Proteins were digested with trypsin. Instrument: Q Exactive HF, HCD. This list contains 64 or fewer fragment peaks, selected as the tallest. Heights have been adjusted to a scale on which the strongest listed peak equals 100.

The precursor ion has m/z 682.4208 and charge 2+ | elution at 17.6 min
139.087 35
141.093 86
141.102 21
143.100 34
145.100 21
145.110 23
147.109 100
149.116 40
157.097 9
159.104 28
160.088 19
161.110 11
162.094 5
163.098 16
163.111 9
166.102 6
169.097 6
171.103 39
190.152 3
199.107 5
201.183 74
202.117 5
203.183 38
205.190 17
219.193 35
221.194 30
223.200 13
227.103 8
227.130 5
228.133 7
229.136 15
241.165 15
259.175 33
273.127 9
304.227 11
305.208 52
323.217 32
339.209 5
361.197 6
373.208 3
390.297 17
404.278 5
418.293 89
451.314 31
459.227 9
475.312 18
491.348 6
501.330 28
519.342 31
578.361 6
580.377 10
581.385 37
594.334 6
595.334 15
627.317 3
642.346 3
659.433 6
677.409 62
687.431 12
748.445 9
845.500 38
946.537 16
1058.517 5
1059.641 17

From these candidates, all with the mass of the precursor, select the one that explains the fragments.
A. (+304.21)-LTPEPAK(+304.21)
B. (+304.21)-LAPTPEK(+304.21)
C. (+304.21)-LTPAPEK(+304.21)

Option C, (+304.21)-LTPAPEK(+304.21).

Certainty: strong
Peak identities:
* 451.314 = y1
* 677.409 = y3
* 748.445 = y4
* 845.500 = y5
* 946.537 = y6
* 418.293 = b1
* 519.342 = b2
* 687.431 = b4
* 501.330 = b2-H2O
* 390.297 = a1
* 491.348 = a2
* 659.433 = a4
* 305.208 = cleaved tag